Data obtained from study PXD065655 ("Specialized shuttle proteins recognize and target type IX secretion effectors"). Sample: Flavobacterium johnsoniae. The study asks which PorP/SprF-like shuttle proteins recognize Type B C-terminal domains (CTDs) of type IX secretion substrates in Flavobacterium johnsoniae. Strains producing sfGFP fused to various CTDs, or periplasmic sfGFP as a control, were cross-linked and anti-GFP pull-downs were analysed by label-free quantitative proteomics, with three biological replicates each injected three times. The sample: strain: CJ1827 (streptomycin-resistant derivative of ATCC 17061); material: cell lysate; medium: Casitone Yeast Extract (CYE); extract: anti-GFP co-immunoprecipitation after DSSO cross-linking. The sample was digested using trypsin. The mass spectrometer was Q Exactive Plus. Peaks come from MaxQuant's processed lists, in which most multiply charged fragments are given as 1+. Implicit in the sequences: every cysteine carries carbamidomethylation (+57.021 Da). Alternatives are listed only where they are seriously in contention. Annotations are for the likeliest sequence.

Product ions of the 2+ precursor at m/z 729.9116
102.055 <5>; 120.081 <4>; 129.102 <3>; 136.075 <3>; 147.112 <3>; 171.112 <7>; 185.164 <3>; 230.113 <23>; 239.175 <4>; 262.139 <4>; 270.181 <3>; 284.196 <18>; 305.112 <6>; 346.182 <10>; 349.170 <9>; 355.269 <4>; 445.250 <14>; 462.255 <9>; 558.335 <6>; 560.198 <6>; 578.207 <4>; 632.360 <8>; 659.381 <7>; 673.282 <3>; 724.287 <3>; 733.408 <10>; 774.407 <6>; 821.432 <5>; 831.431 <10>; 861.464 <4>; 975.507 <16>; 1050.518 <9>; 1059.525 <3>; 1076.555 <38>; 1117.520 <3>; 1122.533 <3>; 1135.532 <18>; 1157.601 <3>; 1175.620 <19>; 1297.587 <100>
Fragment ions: y1 +K 147.112; y2 +D 262.139; y3 +S 349.170; y4 +L 462.255; y6 +GI 632.360; y7 +T 733.408; y8 +Q 861.464; y9 +N 975.507; y10 +T 1076.555; y11 +V 1175.620; b2 +IG 171.112; b3 +I 284.196; y1-H2O 129.102; y10-NH3 1059.525; internal GIV 270.181
Candidates:
1) IGIVTNQTGILSDK, secure
Monoisotopic mass: 1457.8090 Da
Precursor mass error: -0.2 ppm
Matched intensity: 37%
Bonds covered: 11 of 13
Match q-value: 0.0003
Species: Flavobacterium johnsoniae
Neutral mass: 1457.809 Da
Stretches of unproven order: I1-G2, G9-I10